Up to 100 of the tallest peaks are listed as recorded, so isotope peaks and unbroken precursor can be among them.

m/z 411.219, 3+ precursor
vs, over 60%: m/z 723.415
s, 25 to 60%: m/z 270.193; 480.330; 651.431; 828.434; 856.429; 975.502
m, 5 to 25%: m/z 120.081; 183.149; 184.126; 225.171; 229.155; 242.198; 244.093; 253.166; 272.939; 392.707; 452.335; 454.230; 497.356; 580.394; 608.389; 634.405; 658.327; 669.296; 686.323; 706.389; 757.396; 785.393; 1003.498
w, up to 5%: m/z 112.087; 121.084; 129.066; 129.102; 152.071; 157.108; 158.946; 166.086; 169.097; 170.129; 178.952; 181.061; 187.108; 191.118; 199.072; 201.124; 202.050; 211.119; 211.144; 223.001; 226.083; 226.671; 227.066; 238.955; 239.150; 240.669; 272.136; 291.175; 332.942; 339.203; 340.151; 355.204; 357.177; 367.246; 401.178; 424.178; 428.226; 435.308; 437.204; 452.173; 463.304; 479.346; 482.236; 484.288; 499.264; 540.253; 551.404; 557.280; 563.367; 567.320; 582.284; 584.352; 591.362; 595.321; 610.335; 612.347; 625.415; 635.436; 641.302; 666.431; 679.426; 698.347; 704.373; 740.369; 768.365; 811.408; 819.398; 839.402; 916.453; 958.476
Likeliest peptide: RDEREVAFPI [near certain]
Modified residues: none
Formula: C54H86N16O17
Theoretical neutral mass: 1230.6357 Da
Bonds covered: 7 of 9
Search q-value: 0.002
Organism: Caenorhabditis elegans
Neutral mass: 1230.635 Da
Peptide ends: one end was not made by the enzyme
Peak identities:
| m/z | ion |
|---|---|
| 112.087 | imm R-17 |
| 120.081 | imm F |
| 121.084 | imm F iso1 |
| 211.144 | y2-18 |
| 229.155 | y2 |
| 272.136 | b2 |
| 401.178 | b3 |
| 540.253 | b4-17 |
| 557.280 | b4 |
| 658.327 | a5 |
| 669.296 | b5-17 |
| 686.323 | b5 |
| 757.396 | a6 |
| 768.365 | b6-17 |
| 785.393 | b6 |
| 828.434 | a7 |
| 839.402 | b7-17 |
| 856.429 | b7 |
| 975.502 | a8 |
| 1003.498 | b8 |

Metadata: The sample analysed here came from Caenorhabditis elegans. Recorded for this sample: strain: syp-4::ha(ie29); gfp::cosa-1(meIs8); genotype: HA-tagged SYP-4, GFP-tagged COSA-1; material: meiotic nuclei from germline; time: young adult (48 hours after L1); medium: peptone-enriched nematode growth medium with E. coli OP50; treatment: bait: anti-HA antibody (SYP-4::HA); extract: anti-HA immunoprecipitation, in-gel digestion. Cleavage enzyme: chymotrypsin.